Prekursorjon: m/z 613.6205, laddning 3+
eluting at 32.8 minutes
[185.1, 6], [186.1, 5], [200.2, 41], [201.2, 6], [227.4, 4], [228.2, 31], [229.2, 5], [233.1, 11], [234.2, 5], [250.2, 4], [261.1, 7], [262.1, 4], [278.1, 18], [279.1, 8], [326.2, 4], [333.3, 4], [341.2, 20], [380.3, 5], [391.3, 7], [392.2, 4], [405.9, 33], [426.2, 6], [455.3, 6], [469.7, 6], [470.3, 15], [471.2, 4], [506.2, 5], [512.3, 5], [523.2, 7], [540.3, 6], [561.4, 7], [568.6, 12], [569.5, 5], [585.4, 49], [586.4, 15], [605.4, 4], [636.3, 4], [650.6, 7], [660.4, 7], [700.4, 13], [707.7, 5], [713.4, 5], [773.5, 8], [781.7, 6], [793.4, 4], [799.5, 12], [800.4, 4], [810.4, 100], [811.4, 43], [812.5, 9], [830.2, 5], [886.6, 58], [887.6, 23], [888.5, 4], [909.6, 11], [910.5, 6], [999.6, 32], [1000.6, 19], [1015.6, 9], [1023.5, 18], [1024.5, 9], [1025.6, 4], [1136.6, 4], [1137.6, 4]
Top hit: YNFDYLNVPQDHSAR, probability 99%
Precursor error: +0.7 ppm
Intensity explained: 49%
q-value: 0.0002
Residues the ladder does not order: Y1-N2, F3-D4, S13-R15
Ions assigned:
333.3  y3 +SAR
470.3  y4 +H
585.4  y5 +D
713.4  y6 +Q
810.4  y7 +P
405.9  y7++
909.6  y8 +V
455.3  y8++
1023.5  y9 +N
1136.6  y10 +L
278.1  b2 +YN
540.3  b4 +FD
228.2  y2-H2O
793.4  y7-NH3
261.1  b2-NH3
523.2  b4-NH3
250.2  a2
471.2  y4 13C
586.4  y5 13C
811.4  y7 13C
910.5  y8 13C
1024.5  y9 13C

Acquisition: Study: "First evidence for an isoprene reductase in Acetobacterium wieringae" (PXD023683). Conditions of this sample: organism: enrichment culture (Acetobacterium wieringae and Comamonas sp.); material: cells; medium: H2/bicarbonate minimal medium; treatment: no isoprene; time: 10 days. Digestion of the proteins employed trypsin. The spectra come from Orbitrap Fusion Lumos, and fragmentation was by HCD. Low-resolution MS/MS; allow 0.5 m/z on fragment masses.